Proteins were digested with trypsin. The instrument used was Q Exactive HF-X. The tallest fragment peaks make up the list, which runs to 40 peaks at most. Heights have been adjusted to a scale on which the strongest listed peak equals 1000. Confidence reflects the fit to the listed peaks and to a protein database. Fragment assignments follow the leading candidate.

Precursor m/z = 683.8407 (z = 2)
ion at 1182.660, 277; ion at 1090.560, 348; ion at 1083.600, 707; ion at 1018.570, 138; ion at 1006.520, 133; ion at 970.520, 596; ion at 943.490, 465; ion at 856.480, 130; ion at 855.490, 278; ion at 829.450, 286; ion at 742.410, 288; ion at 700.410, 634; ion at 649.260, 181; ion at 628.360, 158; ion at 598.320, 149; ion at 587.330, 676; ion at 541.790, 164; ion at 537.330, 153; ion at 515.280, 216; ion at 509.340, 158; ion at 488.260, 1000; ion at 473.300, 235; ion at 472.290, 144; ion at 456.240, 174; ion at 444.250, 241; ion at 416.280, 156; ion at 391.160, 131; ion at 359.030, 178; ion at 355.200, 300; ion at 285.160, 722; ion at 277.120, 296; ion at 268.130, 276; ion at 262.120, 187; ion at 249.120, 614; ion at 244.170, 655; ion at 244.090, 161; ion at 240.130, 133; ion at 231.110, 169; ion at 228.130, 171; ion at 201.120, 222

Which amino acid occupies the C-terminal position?
The residue is arginine (R).

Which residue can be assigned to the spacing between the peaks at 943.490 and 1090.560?
The distance between the peaks is 147.070, which fits the residue mass of phenylalanine (F), 147.068.

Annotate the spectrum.
249.120,a2
277.120,b2
391.160,internal-FNE
488.260,y4
587.330,y5
649.260,b5-H2O
700.410,y6
829.450,y7
943.490,y8
1090.560,y9

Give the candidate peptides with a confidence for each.
EFFNELVGQQR, 99%

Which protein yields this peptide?
Integrin beta-1 (Itgb1, P49134), residues 230 to 240.

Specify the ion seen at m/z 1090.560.
At m/z 1090.560 the ion is y9, which denotes the last 9 residues (FNELVGQQR), charge 1+.